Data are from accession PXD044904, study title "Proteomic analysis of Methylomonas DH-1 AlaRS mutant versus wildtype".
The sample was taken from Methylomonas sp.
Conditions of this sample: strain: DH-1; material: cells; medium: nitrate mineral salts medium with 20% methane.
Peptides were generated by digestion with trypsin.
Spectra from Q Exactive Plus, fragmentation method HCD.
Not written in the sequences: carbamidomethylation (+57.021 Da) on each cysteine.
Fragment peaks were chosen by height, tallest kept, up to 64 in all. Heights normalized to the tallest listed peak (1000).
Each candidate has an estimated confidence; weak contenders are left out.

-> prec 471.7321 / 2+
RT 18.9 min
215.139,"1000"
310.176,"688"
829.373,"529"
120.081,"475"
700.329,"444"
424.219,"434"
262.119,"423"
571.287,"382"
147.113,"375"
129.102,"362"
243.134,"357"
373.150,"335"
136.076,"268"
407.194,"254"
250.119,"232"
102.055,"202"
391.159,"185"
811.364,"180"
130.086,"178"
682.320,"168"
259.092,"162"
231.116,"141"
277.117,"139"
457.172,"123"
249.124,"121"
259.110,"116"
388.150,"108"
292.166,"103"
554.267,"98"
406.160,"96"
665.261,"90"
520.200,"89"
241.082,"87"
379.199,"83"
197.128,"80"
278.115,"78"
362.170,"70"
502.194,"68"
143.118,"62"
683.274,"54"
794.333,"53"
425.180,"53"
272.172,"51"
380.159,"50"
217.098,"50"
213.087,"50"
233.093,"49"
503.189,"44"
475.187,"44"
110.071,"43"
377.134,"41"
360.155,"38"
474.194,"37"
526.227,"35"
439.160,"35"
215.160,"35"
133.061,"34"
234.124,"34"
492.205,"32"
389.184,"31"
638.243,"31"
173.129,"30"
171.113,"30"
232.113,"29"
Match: IEEFNYK (0.99)
PTMs: none; Elemental formula: C44H63N9O14; Theoretical neutral mass: 941.4494 Da; Precursor mass error: +0.2 ppm; Intensity explained: 83%; Bond coverage: 6 of 6; Residues whose order the peaks leave open: none
Identified fragments: y1 +K 147.11, y2 +Y 310.18, y3 +N 424.22, y4 +F 571.29, y5 +E 700.33, y6 +E 829.37, b2 +IE 243.13, y1-H2O 129.10, y1-NH3 130.09, y2-H2O 292.17, y3-NH3 407.19, y5-H2O 682.32, y6-H2O 811.36, a2 215.14, FN-CO internal 234.12, EE-H2O internal 241.08, EF-CO internal 249.12, NY-CO internal 250.12, EE internal 259.09, EF-H2O internal 259.11, FN internal 262.12, EF internal 277.12, NY internal 278.12, EFN-H2O internal 373.15, EEF-H2O internal 388.15, EFN internal 391.16, EEF internal 406.16, FNY internal 425.18, EEFN internal 520.20, imm E 102.06, imm F 120.08, imm Y 136.08